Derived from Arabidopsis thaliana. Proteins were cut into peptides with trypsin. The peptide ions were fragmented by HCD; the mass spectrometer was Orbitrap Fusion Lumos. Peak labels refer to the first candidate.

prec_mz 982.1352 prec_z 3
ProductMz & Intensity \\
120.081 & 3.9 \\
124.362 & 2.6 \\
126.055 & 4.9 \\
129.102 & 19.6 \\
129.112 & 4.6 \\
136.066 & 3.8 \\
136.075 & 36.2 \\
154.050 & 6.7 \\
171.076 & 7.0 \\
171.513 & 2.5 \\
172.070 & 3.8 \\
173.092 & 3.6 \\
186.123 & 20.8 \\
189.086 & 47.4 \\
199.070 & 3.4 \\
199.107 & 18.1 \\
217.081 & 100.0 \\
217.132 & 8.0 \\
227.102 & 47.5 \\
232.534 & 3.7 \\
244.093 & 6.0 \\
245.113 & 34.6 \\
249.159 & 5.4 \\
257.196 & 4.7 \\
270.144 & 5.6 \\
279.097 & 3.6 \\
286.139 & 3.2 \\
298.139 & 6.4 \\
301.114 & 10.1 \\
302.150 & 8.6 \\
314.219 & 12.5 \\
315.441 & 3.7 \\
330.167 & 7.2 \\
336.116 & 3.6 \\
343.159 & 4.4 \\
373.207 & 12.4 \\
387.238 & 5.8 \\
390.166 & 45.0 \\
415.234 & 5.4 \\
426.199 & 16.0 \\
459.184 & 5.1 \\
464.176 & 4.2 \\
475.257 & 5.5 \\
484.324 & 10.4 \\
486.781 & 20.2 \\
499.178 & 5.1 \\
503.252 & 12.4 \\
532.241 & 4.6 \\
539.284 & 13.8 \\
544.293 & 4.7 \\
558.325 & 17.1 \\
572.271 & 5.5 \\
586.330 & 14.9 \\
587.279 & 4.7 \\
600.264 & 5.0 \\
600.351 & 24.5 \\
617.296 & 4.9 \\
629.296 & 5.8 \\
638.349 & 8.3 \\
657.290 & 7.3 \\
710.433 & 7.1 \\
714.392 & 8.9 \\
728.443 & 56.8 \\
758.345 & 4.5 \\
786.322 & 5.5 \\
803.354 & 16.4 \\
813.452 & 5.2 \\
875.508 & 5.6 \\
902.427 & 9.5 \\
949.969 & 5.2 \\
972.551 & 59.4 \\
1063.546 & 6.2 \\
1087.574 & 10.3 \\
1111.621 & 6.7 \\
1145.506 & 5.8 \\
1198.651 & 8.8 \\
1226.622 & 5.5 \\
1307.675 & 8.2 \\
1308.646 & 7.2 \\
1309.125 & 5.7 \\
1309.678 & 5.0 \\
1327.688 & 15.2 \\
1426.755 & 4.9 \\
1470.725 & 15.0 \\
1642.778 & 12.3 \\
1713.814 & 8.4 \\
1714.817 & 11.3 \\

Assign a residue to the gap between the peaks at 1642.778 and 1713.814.
Difference 71.036, in line with alanine (A) (residue mass 71.037).

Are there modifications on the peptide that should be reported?
No, there is none to report.

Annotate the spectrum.
mz,ion
120.081,immonium F
136.075,immonium Y
172.070,int NG
186.123,int GK
189.086,a2
199.070,b2-H2O
217.081,b2
227.102,y2-H2O
244.093,int AGD
245.113,y2
257.196,int KK
279.097,int DY
286.139,int GEV
301.114,int NGE
302.150,int PFG
314.219,int GKK
330.167,b3
343.159,int VAGD
373.207,y3
390.166,int PEY
415.234,int PFGL
486.781,y9²⁺
503.252,int IPEY
544.293,y10²⁺
558.325,y5
600.351,int PFGLGK
617.296,int PEYLN
710.433,y7-H2O
728.443,y7
875.508,y8
972.551,y9
1087.574,y10
1307.675,y12
1470.725,y13
1642.778,y15
1713.814,y16
1714.817,y16+i

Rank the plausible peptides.
SEIPEYLNGEVAGDYGYDPFGLGKKPE
Confidence: near certain

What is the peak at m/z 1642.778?
m/z 1642.778 is y15: the last 15 residues (GDYGYDPFGLGKKPE), charge 1+.

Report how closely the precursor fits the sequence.
m/z calculated: 982.1344. Resulting error: +0.8 ppm.

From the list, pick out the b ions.
b2 and b3.

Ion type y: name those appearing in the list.
y2, y3, y5, y7, y8, y9, y10, y12, y13, y15 and y16.